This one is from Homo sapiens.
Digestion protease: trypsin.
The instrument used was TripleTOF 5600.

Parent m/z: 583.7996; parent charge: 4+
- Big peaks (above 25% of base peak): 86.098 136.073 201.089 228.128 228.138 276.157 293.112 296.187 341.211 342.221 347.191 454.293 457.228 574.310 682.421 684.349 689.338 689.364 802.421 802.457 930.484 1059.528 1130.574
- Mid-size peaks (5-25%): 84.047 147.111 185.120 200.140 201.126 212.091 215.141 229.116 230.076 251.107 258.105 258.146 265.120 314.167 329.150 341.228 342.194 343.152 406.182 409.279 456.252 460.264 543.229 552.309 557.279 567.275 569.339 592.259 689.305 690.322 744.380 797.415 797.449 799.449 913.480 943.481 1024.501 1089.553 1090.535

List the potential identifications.
LNLLDLDYELAEQLDNIAEK (0.99)

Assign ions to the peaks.
147.11 = y1 | 276.16 = y2 | 347.19 = y3 | 574.31 = y5 | 689.34 = y6 | 802.42 = y7 | 930.48 = y8 | 1059.53 = y9 | 1130.57 = y10 | 228.14 = b2 | 569.34 = b5 | 682.42 = b6 | 797.45 = b7 | 1089.55 = b9 | 258.15 = y2-H2O | 913.48 = y8-NH3 | 457.23 = y8-NH3(2+) | 557.28 = y10-NH3(2+) | 552.31 = b5-NH3 | 943.48 = b8-NH3 | 200.14 = a2 | 201.09 = internal AE | 230.08 = internal DN | 265.12 = internal YE-CO | 293.11 = internal YE | 86.10 = imm. L/I | 136.07 = imm. Y

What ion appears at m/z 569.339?
The peak at m/z 569.339 is b5: the first 5 residues (LNLLD), charge 1+.

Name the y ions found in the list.
y1, y2, y3, y5, y6, y7, y8, y9 and y10.

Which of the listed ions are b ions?
b2, b5, b6, b7 and b9.

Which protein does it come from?
Collagen alpha-3(VI) chain (COL6A3, P12111), residues 2008 to 2027.